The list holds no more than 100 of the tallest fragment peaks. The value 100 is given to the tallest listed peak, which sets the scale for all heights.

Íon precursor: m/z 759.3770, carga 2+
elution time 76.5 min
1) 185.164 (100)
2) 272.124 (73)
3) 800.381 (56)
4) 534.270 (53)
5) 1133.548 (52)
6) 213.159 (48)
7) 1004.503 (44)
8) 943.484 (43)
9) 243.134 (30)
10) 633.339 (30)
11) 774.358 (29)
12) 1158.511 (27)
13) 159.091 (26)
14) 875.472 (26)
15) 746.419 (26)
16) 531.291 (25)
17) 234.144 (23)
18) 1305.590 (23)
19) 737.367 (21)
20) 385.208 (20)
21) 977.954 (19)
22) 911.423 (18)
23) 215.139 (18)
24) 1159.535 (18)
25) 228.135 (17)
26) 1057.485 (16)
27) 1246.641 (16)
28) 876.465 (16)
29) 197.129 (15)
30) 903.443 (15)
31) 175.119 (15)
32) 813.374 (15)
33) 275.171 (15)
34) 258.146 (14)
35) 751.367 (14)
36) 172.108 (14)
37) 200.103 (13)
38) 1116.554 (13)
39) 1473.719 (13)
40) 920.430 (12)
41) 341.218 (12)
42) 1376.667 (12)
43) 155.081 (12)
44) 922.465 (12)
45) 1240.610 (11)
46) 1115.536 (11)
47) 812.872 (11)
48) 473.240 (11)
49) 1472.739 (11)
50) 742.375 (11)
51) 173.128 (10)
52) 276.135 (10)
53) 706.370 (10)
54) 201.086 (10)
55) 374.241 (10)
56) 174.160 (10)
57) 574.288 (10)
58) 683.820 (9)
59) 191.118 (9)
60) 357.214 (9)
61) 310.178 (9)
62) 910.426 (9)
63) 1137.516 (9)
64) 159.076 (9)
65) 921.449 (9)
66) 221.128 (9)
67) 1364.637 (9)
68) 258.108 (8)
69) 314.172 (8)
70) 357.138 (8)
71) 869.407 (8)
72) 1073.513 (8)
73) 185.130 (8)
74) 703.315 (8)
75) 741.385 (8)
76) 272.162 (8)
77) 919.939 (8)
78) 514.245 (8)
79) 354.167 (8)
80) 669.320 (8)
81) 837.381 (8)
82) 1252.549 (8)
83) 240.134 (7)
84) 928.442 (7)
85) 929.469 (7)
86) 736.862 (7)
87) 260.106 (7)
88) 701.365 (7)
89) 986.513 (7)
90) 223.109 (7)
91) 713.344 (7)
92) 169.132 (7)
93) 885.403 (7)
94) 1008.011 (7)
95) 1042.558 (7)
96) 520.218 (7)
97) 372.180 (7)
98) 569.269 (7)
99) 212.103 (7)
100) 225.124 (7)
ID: AAELEEELVC[Carbamidomethyl]VQK
Chance of being right: 99%
PTMs: carbamidomethylation on C10
Molecular formula: C64H108N16O24S
Backbone bonds with an ion: 9 of 12
Neutral mass: 1516.739 Da
Residues whose order the peaks leave open: A1-E3, Q12-K13
Fragment annotation:
- y(2)-NH3, 258.15
- b(3), 272.12
- y(2), 275.17
- int(AEL), 314.17
- y(3)-NH3, 357.21
- y(3), 374.24
- b(4), 385.21
- b(5), 514.25
- y(4), 534.27
- y(5), 633.34
- y(6), 746.42
- y(7), 875.47
- b(8), 885.40
- y(8)-H2O, 986.51
- y(8), 1004.50
- y(9)-H2O, 1115.54
- y(9), 1133.55
- y(10), 1246.64

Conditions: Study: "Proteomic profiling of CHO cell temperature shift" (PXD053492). Sample origin: Cricetulus griseus. Experimental condition: strain: CHO-K1 (monoclonal antibody producing); material: cells; medium: SFM-II; treatment: temperature shift to 31 °C. The enzyme used for digestion was trypsin. Mass spectrometer Orbitrap Eclipse, fragmentation HCD.